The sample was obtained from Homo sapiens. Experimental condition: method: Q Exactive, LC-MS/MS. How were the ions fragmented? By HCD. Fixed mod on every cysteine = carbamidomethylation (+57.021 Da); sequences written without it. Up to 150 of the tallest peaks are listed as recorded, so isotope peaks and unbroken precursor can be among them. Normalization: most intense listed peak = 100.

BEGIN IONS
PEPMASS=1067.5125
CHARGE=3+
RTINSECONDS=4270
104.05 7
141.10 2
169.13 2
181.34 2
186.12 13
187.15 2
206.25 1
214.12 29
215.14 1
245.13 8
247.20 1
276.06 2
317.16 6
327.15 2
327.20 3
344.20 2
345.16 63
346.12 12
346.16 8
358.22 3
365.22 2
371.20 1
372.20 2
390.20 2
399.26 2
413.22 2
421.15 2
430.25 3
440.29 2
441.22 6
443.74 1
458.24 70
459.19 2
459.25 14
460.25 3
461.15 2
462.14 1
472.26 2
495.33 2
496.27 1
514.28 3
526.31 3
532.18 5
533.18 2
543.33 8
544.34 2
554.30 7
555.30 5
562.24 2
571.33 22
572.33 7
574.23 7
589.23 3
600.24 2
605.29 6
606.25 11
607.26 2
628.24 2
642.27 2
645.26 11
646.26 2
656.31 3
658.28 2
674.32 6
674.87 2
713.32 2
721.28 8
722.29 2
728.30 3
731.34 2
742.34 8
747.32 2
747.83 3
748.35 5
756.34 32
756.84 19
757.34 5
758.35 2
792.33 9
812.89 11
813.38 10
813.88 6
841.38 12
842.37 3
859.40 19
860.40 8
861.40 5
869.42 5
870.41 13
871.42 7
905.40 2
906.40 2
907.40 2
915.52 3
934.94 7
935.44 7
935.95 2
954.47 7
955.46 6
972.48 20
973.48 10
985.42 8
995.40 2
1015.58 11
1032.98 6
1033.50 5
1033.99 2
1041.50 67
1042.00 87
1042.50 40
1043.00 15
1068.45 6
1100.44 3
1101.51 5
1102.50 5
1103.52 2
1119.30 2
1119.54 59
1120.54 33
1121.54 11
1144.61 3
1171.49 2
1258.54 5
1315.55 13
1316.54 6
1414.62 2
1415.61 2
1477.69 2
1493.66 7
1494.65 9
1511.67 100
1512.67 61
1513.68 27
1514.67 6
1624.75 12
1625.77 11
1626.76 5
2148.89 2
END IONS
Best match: (ac)-TLTFQEATGKNVMLLPVGSADDGAHSQNEK
P(correct): 0.45
Competing matches: TLTFQEATGK(ac)NVMLLPVGSADDGAHSQNEK [0.40]
The peaks do not settle the modification site.
Protein: Cytosolic non-specific dipeptidase (CNDP2, Q96KP4); Measured neutral mass: 3199.516 Da
Ion assignments (top candidate): 1511.67 = y15+, 1042.00 = y20++ 13C, 458.24 = NVML internal, 1041.50 = y20++, 345.16 = NVM internal, 1512.67 = y15+ 13C, 1042.50 = y20++ 13C2, 756.34 = y15++, 1513.68 = y15+ 13C2, 756.84 = y15++ 13C, 1043.00 = y20++ 13C3, 459.25 = NVML internal 13C, 870.41 = y8+, 1315.55 = y13+, 1624.75 = y16+, 812.89 = y16++, 813.38 = y16++ 13C, 1494.65 = y15-NH3+, 742.34 = y6+, 346.16 = NVM internal 13C, 985.42 = y9+, 934.94 = y18++, 104.05 = Imm-M, 1493.66 = y15-H2O+, 935.44 = y18++ 13C, 871.42 = y8+ 13C, 605.29 = y5+, 813.88 = y16++ 13C2, 1032.98 = y20-NH3++, 1514.67 = y15+ 13C3, 757.34 = y15++ 13C2, 869.42 = y17++, 1258.54 = y12+, 358.22 = MLL internal, 747.83 = y15-NH3++, 1100.44 = y10+, 935.95 = y18++ 13C2, 1415.61 = y14+ 13C, 747.32 = y15-H2O++, 1414.62 = y14+, 344.20 = VML internal, 1171.49 = y11+, 658.28 = y13++, 390.20 = y3+, 372.20 = y3-H2O+